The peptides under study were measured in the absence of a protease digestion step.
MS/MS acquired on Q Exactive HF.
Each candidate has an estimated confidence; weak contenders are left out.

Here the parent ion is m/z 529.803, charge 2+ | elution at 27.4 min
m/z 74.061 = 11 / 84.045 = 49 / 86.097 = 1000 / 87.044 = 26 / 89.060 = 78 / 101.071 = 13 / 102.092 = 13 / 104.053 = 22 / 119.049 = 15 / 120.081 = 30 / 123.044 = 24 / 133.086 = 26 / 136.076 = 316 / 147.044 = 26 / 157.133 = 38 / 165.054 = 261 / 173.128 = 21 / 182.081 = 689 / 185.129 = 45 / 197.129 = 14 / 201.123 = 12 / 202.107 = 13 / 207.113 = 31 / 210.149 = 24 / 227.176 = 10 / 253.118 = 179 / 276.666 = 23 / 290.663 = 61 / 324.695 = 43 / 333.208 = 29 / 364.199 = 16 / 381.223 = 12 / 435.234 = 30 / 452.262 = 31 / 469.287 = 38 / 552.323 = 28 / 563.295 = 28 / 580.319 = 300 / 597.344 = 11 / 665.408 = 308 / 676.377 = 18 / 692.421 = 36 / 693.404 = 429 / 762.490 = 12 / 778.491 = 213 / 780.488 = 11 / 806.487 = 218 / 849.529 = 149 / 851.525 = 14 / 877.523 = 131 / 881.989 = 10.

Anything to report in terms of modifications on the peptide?
Yes, the peptide has cyclisation to pyroglutamate on the N-terminus.

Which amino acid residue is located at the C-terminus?
Y, tyrosine.

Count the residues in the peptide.
It contains 9 residues.

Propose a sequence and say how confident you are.
1. (-17.03)-QLRAQILAY (0.99)

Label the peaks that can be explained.
84.05 [a(1)]; 86.10 [imm. L/I]; 101.07 [imm. Q]; 136.08 [imm. Y]; 157.13 [int. LA-CO]; 182.08 [y(1)]; 185.13 [int. LA]; 197.13 [a(2)]; 207.11 [b(2)-H2O]; 227.18 [int. IL]; 253.12 [y(2)]; 290.66 [b(5)^2]; 364.20 [b(3)-NH3]; 381.22 [b(3)]; 435.23 [b(4)-NH3]; 452.26 [b(4)]; 469.29 [int. LRAQ]; 552.32 [a(5)]; 563.30 [b(5)-NH3]; 580.32 [b(5)]; 665.41 [a(6)]; 676.38 [b(6)-NH3]; 693.40 [b(6)]; 778.49 [a(7)]; 806.49 [b(7)]; 849.53 [a(8)]; 877.52 [b(8)]